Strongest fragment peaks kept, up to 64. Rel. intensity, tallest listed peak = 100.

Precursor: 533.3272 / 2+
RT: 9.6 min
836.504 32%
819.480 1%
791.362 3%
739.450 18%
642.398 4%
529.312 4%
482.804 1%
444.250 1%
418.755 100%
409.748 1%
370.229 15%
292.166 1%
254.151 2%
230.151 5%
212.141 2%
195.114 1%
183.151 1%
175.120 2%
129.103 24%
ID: TKPPLGTPVR
Conf.: 0.99
Molecular formula: C48H84N14O13
Intensity explained: 85%
Bond coverage: 6 of 9
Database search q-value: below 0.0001
Precursor neutral mass: 1064.640 Da
Fragment ions:
836.504 32% [y8+]
819.480 1% [y8-NH3+]
791.362 3% [?]
739.450 18% [y7+]
642.398 4% [y6+]
529.312 4% [y5+]
482.804 1% [y9++]
444.250 1% [?]
418.755 100% [y8++]
409.748 1% [y8-H2O++]
370.229 15% [y7++]
292.166 1% [?]
254.151 2% [?]
230.151 5% [b2+]
212.141 2% [b2-H2O+]
195.114 1% [int PP]
183.151 1% [?]
175.120 2% [y1+]
129.103 24% [?]

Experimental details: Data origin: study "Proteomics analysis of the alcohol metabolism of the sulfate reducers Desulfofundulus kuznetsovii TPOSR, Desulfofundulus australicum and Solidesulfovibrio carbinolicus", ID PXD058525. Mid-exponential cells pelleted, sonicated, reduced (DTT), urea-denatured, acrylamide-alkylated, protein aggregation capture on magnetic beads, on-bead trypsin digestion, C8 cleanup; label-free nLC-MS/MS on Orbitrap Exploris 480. The sample: material: cells; genotype: wild type; treatment: electron donor: ethanol; dose: 20 mM; medium: sulfate basal medium with cobalt and vitamin B12; time: mid-exponential phase. Enzymatic digestion was performed using trypsin. Precursors were fragmented using HCD; instrument: Orbitrap Exploris 480.